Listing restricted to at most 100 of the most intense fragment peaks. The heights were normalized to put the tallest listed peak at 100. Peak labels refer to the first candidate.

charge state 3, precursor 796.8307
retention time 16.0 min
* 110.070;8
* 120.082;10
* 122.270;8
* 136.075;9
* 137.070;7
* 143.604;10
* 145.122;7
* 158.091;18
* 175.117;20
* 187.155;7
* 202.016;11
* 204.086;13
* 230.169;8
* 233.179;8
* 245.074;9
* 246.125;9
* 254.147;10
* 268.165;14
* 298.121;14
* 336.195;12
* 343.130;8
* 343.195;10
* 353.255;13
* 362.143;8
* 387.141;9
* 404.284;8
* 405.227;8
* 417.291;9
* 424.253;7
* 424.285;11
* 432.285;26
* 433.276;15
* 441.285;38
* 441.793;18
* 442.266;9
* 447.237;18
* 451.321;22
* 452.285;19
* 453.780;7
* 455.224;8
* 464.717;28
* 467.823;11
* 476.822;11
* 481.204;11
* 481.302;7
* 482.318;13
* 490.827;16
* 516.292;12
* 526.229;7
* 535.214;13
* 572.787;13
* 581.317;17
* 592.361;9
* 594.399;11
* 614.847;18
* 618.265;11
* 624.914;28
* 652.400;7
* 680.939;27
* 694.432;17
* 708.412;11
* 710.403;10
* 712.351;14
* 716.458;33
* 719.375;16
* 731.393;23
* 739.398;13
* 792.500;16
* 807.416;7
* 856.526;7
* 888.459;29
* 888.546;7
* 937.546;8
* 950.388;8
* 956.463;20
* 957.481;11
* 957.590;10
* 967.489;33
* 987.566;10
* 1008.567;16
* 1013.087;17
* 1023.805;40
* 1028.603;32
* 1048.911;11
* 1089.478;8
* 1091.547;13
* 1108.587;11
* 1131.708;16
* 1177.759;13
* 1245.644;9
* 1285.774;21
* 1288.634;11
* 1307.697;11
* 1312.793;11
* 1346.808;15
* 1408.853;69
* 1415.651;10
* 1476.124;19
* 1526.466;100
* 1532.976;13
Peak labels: 175.117 y1 +R, 856.526 y7, 957.590 y8 +T, 1028.603 y9 +A, 1408.853 y13, 441.285 b3^2 +(tmtpro)-K(tmtpro)GS, 490.827 b4^2 +V, 680.939 b8^2, 716.458 b9^2 +A, 1532.976 b10 +T, 158.091 y1-NH3, 432.285 b3-H2O^2, 482.318 b4-NH3^2, 268.165 internal-PLG, 343.195 internal-GLAT, 442.266 internal-TVLQ, 452.285 internal-PLGLA
ID: (tmtpro)-K(tmtpro)GSVPLGLATVLQDLLR
Posterior probability: 90%
Elemental formula: C96[13C]14H192N24[15N]4O29
Monoisotopic mass: 2387.4761 Da
Mass error: -2.4 ppm
Share of listed intensity explained: 25%
Bond coverage: 6 of 16
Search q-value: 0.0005
Source protein: Charged multivesicular body protein 7 (CHMP7, Q8WUX9)
Taxon: Homo sapiens
Precursor neutral mass: 2387.470 Da
Residues the ladder does not order: K1-S3, P5-L8, V11-L16

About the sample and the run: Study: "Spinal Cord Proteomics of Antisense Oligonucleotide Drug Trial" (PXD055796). In terms of species, the sample is from Homo sapiens. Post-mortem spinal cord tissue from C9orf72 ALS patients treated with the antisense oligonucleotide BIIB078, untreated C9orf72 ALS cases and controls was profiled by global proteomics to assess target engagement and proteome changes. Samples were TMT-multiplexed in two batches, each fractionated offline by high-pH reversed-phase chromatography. The protein sample was treated with trypsin for digestion. The peptide ions were fragmented by HCD; the mass spectrometer was Orbitrap Astral.